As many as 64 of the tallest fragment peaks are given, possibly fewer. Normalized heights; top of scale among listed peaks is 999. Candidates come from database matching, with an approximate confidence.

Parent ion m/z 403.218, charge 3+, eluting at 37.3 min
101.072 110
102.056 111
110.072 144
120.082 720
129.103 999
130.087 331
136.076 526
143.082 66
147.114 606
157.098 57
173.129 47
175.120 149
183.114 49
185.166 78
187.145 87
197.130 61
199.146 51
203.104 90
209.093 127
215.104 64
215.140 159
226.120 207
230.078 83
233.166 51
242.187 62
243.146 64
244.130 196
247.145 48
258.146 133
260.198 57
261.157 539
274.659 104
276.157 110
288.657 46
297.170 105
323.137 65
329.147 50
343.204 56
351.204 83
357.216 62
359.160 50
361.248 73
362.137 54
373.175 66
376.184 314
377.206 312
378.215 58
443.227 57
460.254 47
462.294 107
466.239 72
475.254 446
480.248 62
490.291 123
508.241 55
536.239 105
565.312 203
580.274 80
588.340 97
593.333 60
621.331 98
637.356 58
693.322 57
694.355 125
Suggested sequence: NKAEQFITEK [very strong]
Modified residues: none
Chemical formula: C53H86N14O18
Theoretical neutral mass: 1206.6245 Da
Protein: Mitochondrial 54S ribosomal protein YmL15 (CAALFM_C112610WA, Q59M32)
Location: 196-205
Organism: Candida albicans
Measured neutral mass: 1206.632 Da
Peaks accounted for:
101.072 110 Q immonium
102.056 111 E immonium
110.072 144 none
120.082 720 F immonium
129.103 999 y1-H2O+
130.087 331 y1-NH3+
136.076 526 none
143.082 66 none
147.114 606 y1+
157.098 57 none
173.129 47 none
175.120 149 none
183.114 49 none
185.166 78 none
187.145 87 none
197.130 61 none
199.146 51 none
203.104 90 none
209.093 127 none
215.104 64 none
215.140 159 none
226.120 207 b2-NH3+
230.078 83 none
233.166 51 none
242.187 62 none
243.146 64 b2+
244.130 196 none
247.145 48 none
258.146 133 y2-H2O+
260.198 57 none
261.157 539 none
274.659 104 none
276.157 110 y2+
288.657 46 none
297.170 105 none
323.137 65 none
329.147 50 internal AEQ
343.204 56 none
351.204 83 none
357.216 62 none
359.160 50 none
361.248 73 none
362.137 54 none
373.175 66 none
376.184 314 none
377.206 312 y3+
378.215 58 none
443.227 57 b4+
460.254 47 none
462.294 107 none
466.239 72 none
475.254 446 none
480.248 62 none
490.291 123 y4+
508.241 55 none
536.239 105 none
565.312 203 none
580.274 80 none
588.340 97 none
593.333 60 none
621.331 98 none
637.356 58 y5+
693.322 57 none
694.355 125 none

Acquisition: The sample originates from Candida albicans. Conditions of this sample: material: isolated mitochondria; extract: FASP trypsin digest. Proteolysis: trypsin. Peptides were fragmented with HCD and the spectra were recorded on LTQ Orbitrap Elite.